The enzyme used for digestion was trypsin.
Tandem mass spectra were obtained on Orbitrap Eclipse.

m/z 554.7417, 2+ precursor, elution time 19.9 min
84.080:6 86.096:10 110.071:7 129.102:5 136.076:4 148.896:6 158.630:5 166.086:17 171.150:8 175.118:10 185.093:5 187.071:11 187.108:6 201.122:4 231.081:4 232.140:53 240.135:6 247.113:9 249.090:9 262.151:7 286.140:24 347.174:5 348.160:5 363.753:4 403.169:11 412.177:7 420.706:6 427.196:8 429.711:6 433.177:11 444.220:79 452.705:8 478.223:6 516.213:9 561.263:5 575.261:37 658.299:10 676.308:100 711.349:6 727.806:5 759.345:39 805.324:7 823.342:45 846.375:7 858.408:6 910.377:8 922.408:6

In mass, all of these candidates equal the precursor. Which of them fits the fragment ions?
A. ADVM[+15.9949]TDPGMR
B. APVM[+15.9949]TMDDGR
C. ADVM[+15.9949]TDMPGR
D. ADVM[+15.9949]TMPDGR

Candidate D: ADVM[+15.9949]TMPDGR.

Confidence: 99%
Fragment matches:
676.308 → y6
444.220 → y4
232.140 → y2
823.342 → y7
759.345 → y7-CH4SO
575.261 → y5
286.140 → b3
433.177 → b4
187.071 → b2
403.169 → y7-H2O(2+)
658.299 → y6-H2O
175.118 → y1
516.213 → b5-H2O
247.113 → int. VM[+15.9949]
249.090 → int. M[+15.9949]T
427.196 → y4-NH3
452.705 → y8-H2O(2+)
805.324 → y7-H2O
412.177 → y7(2+)
922.408 → y8
348.160 → int. VM[+15.9949]T
347.174 → y3
231.081 → int. M[+15.9949]T-H2O